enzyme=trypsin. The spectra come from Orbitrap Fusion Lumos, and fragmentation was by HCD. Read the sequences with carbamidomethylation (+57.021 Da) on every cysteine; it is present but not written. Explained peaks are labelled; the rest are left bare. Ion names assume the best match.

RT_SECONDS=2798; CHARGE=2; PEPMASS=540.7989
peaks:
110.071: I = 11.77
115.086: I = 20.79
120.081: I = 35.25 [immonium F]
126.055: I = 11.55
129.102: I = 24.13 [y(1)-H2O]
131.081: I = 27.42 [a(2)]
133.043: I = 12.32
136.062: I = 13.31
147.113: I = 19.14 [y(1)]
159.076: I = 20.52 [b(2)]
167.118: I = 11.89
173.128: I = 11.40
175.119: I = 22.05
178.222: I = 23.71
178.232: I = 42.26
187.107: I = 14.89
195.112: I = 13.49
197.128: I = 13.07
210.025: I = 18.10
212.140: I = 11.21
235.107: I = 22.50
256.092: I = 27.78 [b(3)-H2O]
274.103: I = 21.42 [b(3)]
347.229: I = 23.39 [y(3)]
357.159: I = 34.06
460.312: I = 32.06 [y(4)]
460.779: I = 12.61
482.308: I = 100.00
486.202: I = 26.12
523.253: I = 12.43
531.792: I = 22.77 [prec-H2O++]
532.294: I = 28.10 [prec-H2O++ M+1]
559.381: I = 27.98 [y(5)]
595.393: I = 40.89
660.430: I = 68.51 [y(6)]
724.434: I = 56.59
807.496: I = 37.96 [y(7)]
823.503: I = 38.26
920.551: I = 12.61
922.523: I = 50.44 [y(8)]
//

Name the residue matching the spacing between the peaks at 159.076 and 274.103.
Between the peaks lies a gap of 115.027, matching aspartate (D), for which the residue mass is 115.027.

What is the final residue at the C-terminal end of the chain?
Lysine (K)

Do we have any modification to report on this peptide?
Nope.

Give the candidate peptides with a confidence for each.
ASDFTVITVK 0.99

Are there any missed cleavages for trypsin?
Zero missed sites.

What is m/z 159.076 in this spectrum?
That's b(2) at m/z 159.076, in other words the first 2 residues (AS), charge 1+.